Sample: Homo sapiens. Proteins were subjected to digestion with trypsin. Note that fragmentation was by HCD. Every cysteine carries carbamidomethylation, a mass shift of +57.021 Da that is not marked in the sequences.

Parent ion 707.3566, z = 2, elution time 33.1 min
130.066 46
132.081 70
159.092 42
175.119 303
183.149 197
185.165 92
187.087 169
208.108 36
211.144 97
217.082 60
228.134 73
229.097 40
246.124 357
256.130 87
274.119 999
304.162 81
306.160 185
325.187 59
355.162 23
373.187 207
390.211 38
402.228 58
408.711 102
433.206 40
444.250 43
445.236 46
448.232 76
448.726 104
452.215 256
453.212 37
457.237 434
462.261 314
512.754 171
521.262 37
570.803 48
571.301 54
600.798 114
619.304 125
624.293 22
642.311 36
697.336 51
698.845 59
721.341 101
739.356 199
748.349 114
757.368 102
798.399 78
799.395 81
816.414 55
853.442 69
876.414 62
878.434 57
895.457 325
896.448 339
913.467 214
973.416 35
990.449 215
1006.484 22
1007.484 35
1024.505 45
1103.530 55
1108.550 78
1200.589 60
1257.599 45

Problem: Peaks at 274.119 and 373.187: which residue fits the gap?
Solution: The gap amounts to 99.068; the matching residue is valine (V) at residue mass 99.068.

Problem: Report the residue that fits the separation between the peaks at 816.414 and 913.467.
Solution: Subtraction gives 97.053, which matches the residue mass of proline (P) (97.053).

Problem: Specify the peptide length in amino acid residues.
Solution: The peptide is 12 residues long.

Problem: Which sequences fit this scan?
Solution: {"SWVQPPAADMRR": "strong, 95%"}

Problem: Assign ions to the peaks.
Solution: {"y(1)": 175.119, "y(3)": 462.261, "y(7)": 816.414, "y(7)^2": 408.711, "y(8)": 913.467, "y(8)^2": 457.237, "y(9)^2": 521.262, "y(10)^2": 570.803, "b(2)": 274.119, "b(3)": 373.187, "y(3)-H2O": 444.250, "y(3)-NH3": 445.236, "y(7)-H2O": 798.399, "y(7)-NH3": 799.395, "y(8)-H2O": 895.457, "y(8)-NH3": 896.448, "y(8)-H2O^2": 448.232, "y(8)-NH3^2": 448.726, "y(9)-NH3": 1024.505, "y(9)-NH3^2": 512.754, "a(2)": 246.124, "prec-NH3^2": 698.845, "int(VQ)": 228.134, "int(VQP)": 325.187, "int(PAAD)": 355.162, "int(PPAAD)": 452.215, "imm. W": 159.092, "y(10)^2 M+1": 571.301}

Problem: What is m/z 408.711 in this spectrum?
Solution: m/z 408.711 is identified as y(7)^2, representing the last 7 residues (PAADMRR), charge 2+.

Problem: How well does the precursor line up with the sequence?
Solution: Theory gives m/z 707.3564; the error is then +0.2 ppm.